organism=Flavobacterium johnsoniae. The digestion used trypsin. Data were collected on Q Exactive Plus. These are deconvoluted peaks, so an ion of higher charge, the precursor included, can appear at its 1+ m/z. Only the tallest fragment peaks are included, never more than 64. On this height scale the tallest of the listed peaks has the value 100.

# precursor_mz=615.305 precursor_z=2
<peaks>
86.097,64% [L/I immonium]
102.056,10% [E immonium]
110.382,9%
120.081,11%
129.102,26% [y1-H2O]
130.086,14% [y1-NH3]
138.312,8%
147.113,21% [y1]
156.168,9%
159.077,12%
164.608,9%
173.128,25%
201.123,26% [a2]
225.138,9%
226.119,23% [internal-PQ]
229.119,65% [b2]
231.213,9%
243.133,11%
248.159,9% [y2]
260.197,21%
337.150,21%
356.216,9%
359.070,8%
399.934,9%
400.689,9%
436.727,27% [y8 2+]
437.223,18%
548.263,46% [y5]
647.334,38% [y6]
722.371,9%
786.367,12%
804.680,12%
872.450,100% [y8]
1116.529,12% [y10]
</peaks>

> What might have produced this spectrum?
IDEPQVGNETK
P(correct): 99%
Other contenders: n/a

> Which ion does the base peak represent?
The peak at m/z 872.450 comes from y8, that is, the last 8 residues (PQVGNETK), charge 1+.

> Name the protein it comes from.
SusC-like TonB-dependent receptor (Fjoh_3337, A5FEL8), residues 452 to 462.